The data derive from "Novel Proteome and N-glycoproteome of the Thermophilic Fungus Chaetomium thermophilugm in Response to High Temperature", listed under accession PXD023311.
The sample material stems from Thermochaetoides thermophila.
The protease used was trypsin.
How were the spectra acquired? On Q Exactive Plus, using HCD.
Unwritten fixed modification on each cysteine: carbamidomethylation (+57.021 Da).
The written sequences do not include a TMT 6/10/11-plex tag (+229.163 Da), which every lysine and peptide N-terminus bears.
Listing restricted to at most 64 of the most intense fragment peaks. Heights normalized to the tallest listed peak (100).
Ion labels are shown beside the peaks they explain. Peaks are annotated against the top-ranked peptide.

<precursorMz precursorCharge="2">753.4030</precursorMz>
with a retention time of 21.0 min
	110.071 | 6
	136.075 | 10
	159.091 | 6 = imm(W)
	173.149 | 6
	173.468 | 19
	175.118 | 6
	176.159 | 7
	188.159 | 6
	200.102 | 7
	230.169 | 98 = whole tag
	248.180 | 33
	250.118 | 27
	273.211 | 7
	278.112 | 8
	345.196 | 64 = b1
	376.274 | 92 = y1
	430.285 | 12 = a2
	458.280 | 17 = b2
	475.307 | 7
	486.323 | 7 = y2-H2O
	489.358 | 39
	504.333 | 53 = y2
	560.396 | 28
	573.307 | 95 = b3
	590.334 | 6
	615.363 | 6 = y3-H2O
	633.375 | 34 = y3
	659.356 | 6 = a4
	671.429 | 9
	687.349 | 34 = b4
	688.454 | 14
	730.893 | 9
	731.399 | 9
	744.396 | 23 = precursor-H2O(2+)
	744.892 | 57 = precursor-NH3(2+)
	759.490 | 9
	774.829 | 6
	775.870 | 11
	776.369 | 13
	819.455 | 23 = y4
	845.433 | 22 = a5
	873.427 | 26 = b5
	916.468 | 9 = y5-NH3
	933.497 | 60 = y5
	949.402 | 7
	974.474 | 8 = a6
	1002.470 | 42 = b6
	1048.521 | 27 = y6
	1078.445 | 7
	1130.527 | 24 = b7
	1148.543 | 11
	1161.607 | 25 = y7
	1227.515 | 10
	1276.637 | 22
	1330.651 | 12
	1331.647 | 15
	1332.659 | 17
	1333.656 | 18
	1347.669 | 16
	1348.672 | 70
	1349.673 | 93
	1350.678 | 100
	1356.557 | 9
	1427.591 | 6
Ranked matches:
- DLDNWEQK - secure
Modified residues: only the fixed ones | Molecular formula: C61[13C]8H106N14[15N]2O21 | Share of listed intensity explained: 55% | Bond coverage: 7 of 7 | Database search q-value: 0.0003 | Protein: Cytochrome c oxidase assembly protein COX16, mitochondrial (CTHT_0014460, G0S1Q7) | Protein positions: 95-102 | Taxon: Chaetomium thermophilum | Stretches of unproven order: none